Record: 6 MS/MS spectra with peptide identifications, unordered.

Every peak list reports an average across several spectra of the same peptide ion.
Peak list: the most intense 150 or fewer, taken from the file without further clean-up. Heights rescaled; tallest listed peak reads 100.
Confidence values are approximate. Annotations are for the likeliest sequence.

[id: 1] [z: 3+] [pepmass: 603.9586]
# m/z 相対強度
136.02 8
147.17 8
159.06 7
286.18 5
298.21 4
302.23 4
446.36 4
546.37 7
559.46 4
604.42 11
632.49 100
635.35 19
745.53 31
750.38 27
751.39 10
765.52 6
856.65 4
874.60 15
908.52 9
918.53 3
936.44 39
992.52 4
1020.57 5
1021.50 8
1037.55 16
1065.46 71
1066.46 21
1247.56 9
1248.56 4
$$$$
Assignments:
- 632.49: y6
- 1065.46: b9
- 936.44: b8
- 745.53: y7
- 750.38: b6
- 1066.46: b9 isotope
- 635.35: b5
- 874.60: y8
- 751.39: b6 isotope
- 1247.56: b11-H2O
- 136.02: imm(Y)
- 286.18: b2
- 856.65: y8-H2O
- 918.53: b8-H2O
Leading candidate: REYGEDGEEISISVAR - 90%
Calculated mass: 1808.8541 Da; Stretches of unproven order: R1-E2, Y3-E5, G7-E8, S11-R16

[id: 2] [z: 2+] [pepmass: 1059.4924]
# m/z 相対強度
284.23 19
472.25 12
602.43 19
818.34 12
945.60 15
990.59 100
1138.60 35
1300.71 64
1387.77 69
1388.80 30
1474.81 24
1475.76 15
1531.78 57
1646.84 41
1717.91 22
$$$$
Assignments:
- 990.59: y9
- 1387.77: y12
- 1300.71: y11
- 1531.78: y14
- 1646.84: y15
- 1388.80: y12 isotope
- 1474.81: y13
- 1717.91: y16
- 602.43: y6
- 1475.76: y13 isotope
- 818.34: b9
- 472.25: b5
Leading candidate: SIAEADGSSYFYQPGEIAGR - 90%
Calculated mass: 2116.9702 Da; Stretches of unproven order: S1-E4, Y10-F11, Y12-P14, G15-R20

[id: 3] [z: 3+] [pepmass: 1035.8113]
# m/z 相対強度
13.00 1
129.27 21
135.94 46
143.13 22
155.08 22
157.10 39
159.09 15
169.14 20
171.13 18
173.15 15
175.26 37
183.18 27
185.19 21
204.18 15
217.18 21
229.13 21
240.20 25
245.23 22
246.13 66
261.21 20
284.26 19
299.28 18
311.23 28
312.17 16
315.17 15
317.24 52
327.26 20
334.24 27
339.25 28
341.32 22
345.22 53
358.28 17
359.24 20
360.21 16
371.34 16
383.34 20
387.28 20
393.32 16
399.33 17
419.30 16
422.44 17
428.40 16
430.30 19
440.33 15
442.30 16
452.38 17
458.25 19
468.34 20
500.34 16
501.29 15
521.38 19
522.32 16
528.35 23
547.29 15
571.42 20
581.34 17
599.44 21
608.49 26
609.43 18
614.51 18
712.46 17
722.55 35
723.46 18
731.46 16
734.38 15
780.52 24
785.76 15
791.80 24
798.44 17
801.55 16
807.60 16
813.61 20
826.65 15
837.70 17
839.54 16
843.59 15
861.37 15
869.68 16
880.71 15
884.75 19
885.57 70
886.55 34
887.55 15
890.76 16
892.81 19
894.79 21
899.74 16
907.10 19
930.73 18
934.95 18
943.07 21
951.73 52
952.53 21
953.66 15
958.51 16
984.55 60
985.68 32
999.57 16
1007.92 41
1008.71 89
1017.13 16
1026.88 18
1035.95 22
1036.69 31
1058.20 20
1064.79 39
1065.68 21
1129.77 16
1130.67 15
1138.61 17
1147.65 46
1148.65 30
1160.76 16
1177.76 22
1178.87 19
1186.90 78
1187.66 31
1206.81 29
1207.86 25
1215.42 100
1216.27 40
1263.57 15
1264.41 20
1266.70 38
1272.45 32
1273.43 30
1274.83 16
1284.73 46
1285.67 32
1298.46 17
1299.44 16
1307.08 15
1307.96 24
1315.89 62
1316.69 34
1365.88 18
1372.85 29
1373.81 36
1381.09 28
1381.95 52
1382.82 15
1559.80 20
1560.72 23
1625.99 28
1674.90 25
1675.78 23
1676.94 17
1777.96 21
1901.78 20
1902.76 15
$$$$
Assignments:
- 1215.42: y20 2+
- 1186.90: y19 2+
- 885.57: y7
- 246.13: b3
- 1315.89: y22 2+
- 984.55: y8
- 345.22: b4
- 951.73: y15 2+
- 1147.65: y9
- 1284.73: y10
- 1007.92: y16 2+
- 1064.79: y17 2+
- 157.10: b2-H2O or y1-H2O
- 1266.70: y10-H2O
- 175.26: y1
- 722.55: y6
- 886.55: y7 isotope
- 1285.67: y10 isotope
- 985.68: y8 isotope
- 1272.45: y21 2+
- 1148.65: y9 isotope
- 608.49: y5
- 1674.90: y13
- 780.52: y12 2+
- 1560.72: y12 isotope
- 1675.78: y13 isotope
- 894.79: y14 2+
- 261.21: y4 2+
- 1559.80: y12
- 327.26: b4-H2O
- 521.38: y4
- 723.46: y6 isotope
- 393.32: y3
- 734.38: b8
Leading candidate: SSAVMSNGPFILNLDC(cam)DHYVYNSQAFR - 99%
Calculated mass: 3104.4120 Da; Stretches of unproven order: S1-A3, P9-F10, C16-D17, A25-F26

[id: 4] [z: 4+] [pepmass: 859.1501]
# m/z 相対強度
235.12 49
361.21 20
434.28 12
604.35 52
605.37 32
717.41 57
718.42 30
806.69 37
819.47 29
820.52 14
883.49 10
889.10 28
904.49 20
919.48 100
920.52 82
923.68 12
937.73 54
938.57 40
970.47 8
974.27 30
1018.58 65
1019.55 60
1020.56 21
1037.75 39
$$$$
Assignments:
- 919.48: y8
- 1018.58: y9
- 717.41: y6
- 937.73: b16 2+
- 604.35: y5
- 235.12: b2
- 1037.75: b18 2+
- 718.42: y6 isotope
- 361.21: y3
- 970.47: b9
Leading candidate: SFVVPSHTDAHC(cam)IC(cam)YVAEGEGVVTTIENGER - 90%
Calculated mass: 3432.5715 Da; Stretches of unproven order: S1-F2, V3-D9, A10-V16, A17-E18, G19-V22, E27-N28, G29-R31

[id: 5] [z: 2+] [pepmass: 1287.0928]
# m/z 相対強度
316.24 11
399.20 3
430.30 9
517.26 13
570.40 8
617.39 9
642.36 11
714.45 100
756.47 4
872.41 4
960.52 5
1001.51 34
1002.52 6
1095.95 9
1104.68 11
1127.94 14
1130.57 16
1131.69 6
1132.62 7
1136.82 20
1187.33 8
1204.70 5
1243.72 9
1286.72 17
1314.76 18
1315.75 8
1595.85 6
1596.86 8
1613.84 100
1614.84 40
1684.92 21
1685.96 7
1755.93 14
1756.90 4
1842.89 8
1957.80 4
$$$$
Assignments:
- 1613.84: y16
- 714.45: y7
- 1614.84: y16 isotope
- 1001.51: y10
- 1684.92: y17
- 1136.82: y23 2+
- 1314.76: y13
- 1130.57: y11
- 1755.93: y18
- 617.39: y6 or b6
- 1243.72: y12
- 1187.33: y24 2+
- 1596.86: y16-NH3
- 1315.75: y13 isotope
- 1685.96: y17 isotope
- 1595.85: y16-H2O
- 1002.52: y10 isotope
- 1131.69: y11 isotope
- 960.52: b10
- 872.41: b9-NH3
- 1756.90: y18 isotope
- 399.20: b4
Leading candidate: TVTPAM(ox)NSAAPSDALEGTEPGPNSSR - 99%
Calculated mass: 2572.1711 Da; Stretches of unproven order: T1-V2, A5-S8, P11-D13, G17-E19, P20-R26

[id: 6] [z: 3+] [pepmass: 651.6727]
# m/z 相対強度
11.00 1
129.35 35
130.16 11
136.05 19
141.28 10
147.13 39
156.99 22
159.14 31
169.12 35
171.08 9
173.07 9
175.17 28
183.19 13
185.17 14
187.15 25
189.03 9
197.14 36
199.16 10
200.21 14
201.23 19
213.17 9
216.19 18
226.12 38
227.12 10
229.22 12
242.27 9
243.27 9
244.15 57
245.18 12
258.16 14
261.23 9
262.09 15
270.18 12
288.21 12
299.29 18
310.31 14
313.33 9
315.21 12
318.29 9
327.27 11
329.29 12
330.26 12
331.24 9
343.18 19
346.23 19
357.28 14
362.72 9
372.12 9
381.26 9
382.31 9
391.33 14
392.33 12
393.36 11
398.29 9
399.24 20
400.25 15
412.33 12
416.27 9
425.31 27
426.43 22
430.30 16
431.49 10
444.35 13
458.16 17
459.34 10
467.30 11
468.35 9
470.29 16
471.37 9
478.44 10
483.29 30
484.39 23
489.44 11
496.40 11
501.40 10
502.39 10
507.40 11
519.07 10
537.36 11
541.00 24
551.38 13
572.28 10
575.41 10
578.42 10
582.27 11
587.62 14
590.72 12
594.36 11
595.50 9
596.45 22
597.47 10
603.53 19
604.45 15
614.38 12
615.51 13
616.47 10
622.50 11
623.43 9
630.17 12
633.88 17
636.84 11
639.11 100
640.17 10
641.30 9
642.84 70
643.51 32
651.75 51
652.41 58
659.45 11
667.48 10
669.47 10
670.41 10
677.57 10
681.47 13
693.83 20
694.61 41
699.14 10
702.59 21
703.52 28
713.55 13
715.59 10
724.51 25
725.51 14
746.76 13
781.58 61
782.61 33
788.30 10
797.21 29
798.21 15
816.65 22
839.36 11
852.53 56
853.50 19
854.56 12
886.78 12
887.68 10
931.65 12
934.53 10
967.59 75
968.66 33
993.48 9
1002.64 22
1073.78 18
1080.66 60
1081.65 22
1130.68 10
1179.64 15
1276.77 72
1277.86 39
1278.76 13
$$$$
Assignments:
- 639.11: y13 2+
- 967.59: y10
- 1276.77: y13
- 781.58: y8
- 1080.66: y11
- 244.15: b3-H2O
- 852.53: y9
- 147.13: y1
- 1277.86: y13 isotope
- 968.66: y10 isotope
- 782.61: y8 isotope
- 483.29: y4
- 797.21: y16 2+
- 175.17: b2
- 724.51: y7
- 541.00: y11 2+
- 1081.65: y11 isotope
- 596.45: y5
- 346.23: y3
- 343.18: b4-H2O
- 853.50: y9 isotope
- 262.09: b3
- 1179.64: y12
- 725.51: y7 isotope
- 615.51: b13 2+
- 746.76: y15 2+
- 551.38: b11 2+
- 329.29: y3-NH3
- 667.48: y6
- 597.47: y5 isotope
Leading candidate: SSSVTSQPVIDAGGALHAQK - 99%
Calculated mass: 1951.9963 Da; Stretches of unproven order: S6-Q7, A18-Q19

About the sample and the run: Sample from Zea mays. How were the ions fragmented? By HCD. Low-resolution MS/MS; allow 0.5 m/z on fragment masses.